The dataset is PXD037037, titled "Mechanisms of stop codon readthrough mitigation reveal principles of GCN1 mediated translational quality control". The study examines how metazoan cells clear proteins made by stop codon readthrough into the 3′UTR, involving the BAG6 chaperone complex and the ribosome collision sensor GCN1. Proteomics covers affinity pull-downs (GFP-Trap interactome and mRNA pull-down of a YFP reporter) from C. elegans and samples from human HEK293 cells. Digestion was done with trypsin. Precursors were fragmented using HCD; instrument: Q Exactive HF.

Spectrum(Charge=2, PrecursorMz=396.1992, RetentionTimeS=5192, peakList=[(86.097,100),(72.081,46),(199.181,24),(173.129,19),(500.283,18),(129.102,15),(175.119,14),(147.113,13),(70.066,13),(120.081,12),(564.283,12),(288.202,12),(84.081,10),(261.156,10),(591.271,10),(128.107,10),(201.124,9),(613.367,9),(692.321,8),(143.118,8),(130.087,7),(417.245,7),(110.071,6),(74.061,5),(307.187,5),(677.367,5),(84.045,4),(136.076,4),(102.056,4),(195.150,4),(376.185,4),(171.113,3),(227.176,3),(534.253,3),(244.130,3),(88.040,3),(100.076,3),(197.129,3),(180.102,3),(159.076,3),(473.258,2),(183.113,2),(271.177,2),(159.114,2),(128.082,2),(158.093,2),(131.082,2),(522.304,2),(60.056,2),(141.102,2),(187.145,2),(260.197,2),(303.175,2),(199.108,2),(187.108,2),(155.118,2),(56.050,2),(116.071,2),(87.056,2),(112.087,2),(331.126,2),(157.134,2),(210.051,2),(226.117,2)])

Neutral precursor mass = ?
Mass (neutral) 790.384 Da, computed as (m/z − 1.00728) × 2.

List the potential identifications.
VTGSADNK
Estimated probability: 0.99

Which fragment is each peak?
72.08 (immonium V); 173.13 (a2); 129.10 (y1-H2O); 147.11 (y1); 84.08 (immonium K-NH3); 261.16 (y2); 591.27 (y6); 201.12 (b2); 692.32 (y7); 130.09 (y1-NH3); 74.06 (immonium T); 376.19 (y3); 534.25 (y5); 244.13 (y2-NH3); 88.04 (immonium D); 183.11 (b2-H2O); 87.06 (immonium N); 331.13 (int. GSAD)

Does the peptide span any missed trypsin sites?
No site was missed.

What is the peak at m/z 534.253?
It is y5 at m/z 534.253: the last 5 residues (SADNK), charge 1+.